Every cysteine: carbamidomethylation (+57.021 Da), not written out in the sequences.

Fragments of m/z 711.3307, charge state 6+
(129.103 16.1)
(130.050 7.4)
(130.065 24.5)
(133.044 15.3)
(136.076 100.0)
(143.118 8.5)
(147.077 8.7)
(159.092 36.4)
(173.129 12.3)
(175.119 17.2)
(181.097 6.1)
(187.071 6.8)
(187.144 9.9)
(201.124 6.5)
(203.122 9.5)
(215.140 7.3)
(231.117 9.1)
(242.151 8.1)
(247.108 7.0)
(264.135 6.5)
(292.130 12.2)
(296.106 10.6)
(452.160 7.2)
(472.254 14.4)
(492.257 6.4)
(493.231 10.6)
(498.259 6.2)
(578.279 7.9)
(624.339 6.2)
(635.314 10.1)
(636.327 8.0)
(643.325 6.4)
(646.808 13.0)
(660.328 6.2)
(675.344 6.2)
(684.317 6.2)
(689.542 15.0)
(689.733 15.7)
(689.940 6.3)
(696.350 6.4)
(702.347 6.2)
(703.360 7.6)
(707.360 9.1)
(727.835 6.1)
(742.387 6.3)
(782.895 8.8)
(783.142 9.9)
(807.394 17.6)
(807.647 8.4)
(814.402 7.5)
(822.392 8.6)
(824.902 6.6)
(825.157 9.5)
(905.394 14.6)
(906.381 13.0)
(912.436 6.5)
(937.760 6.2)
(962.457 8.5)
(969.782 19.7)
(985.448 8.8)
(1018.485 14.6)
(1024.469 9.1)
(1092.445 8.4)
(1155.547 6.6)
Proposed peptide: IQSGAWVCYQYPGYRGYQYILECDHHGGDYKHWR, 0.90
Chemical formula: C194H264N54O53S2
Calculated mass: 4261.9064 Da
Error: +8.0 ppm
Bonds covered: 10 of 33
Source protein: Beta-crystallin A3 (CRYBA1, P05813)
Position in protein: 163-196
Taxon: Homo sapiens
Assigned peaks: 175.119: y1 +R | 498.259: y3 +HW | 1018.485: y8 | 1155.547: y9 +H | 578.279: y9++ | 646.808: y10++ +H | 905.394: y14++ | 969.782: y23+++ | 242.151: b2 +IQ | 643.325: b6 | 742.387: b7 +V | 452.160: internal-CYQ | 133.044: immonium C(cam) | 136.076: immonium Y | 159.092: immonium W

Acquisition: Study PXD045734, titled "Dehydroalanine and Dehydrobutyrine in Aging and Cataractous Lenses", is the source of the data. Biological source: Homo sapiens. Sample conditions: material: lens fiber cells; extract: urea-insoluble fraction; lens region: outer nucleus. For digestion, trypsin was used. Precursors were fragmented using HCD; instrument: Q Exactive.